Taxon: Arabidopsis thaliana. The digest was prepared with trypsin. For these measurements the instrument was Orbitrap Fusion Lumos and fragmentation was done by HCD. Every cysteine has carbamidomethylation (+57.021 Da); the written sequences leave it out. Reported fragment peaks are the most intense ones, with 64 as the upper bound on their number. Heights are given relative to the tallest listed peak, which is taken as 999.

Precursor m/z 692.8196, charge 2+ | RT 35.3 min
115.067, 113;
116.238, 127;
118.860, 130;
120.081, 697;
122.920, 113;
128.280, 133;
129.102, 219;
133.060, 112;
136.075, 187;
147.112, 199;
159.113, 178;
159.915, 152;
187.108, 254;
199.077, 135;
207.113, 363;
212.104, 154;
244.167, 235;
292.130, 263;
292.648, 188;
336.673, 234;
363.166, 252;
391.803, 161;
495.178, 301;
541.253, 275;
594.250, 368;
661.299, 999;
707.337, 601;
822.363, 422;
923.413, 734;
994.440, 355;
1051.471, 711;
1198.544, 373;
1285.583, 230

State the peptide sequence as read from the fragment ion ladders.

Precursor (2+) at m/z 692.8196: neutral mass 1383.625 Da.

y-ion ladder, read starting at the C-terminus, from H2O plus a proton (19.018):
y ion 495.178: +476.160 = an open gap
y ion 594.250: +99.072 = V
y ion 707.337: +113.087 = L/I
y ion 822.363: +115.026 = D
y ion 923.413: +101.050 = T
y ion 994.440: +71.027 = A
y ion 1051.471: +57.031 = G
y ion 1198.544: +147.073 = F
y ion 1285.583: +87.039 = S
From the last y ion to the whole peptide (MH+): 99.05 = V

Together the steps give VSFGATDLV{476.160}, with each open stretch written as its mass. Any L could be I.

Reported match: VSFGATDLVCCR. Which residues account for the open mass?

476.160 Da is C(+57.02)C(+57.02)R, whose residues add up to 476.162.
The whole peptide comes to 1383.628 Da, against 1383.625 measured.

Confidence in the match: 0.99
Peak labels: 923.41 = y7, 1051.47 = y9, 120.08 = imm F, 707.34 = y5, 822.36 = y6, 1198.54 = y10, 594.25 = y4, 994.44 = y8, 495.18 = y3, 292.13 = SFG internal, 187.11 = b2, 363.17 = SFGA internal, 1285.58 = y11, 159.11 = a2